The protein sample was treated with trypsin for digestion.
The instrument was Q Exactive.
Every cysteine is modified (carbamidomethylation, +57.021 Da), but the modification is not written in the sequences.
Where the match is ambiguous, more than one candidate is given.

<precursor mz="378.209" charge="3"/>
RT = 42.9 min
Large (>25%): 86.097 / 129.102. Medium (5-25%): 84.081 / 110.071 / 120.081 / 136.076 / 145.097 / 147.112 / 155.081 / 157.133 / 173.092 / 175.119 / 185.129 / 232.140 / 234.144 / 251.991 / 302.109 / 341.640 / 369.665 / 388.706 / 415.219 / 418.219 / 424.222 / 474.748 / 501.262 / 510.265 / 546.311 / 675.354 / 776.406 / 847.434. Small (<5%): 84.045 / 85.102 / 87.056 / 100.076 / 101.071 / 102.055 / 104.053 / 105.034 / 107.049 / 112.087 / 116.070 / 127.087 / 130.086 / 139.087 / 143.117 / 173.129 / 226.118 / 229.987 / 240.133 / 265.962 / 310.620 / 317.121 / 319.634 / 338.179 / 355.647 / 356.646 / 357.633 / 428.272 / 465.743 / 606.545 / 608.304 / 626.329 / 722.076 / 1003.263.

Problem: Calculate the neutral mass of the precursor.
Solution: 1131.605 Da [(m/z − 1.00728) × 3].

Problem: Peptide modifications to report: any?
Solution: The answer is no.

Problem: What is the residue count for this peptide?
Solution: Residues: 10.

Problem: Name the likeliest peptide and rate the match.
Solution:
* IATATEKWGR (very high, 99%)

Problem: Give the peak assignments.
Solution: 86.097 [L/I immonium]; 84.081 [K-NH3 immonium]; 145.097 [internal-AT-CO]; 474.748 [y8++]; 418.219 [y3]; 157.133 [a2]; 173.092 [internal-AT]; 510.265 [y9++]; 388.706 [y6++]; 424.222 [y7++]; 776.406 [y6]; 847.434 [y7]; 675.354 [y5]; 175.119 [y1]; 501.262 [y9-H2O++]; 546.311 [y4]; 232.140 [y2]; 155.081 [internal-AT-H2O]; 415.219 [y7-H2O++]; 185.129 [b2]; 84.045 [E-H2O immonium]; 102.055 [E immonium]; 465.743 [y8-H2O++]; 338.179 [y5++]; 112.087 [R-NH3 immonium]

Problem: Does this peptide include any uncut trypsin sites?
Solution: 1 left uncut: after K7.

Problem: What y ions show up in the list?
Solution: y1, y2, y3, y4, y5, y6, y7, y8 and y9.

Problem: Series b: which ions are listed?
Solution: b2.

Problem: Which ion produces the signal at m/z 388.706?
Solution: Ion: y6++. m/z: 388.706. Corresponds to the last 6 residues (TEKWGR), charge 2+.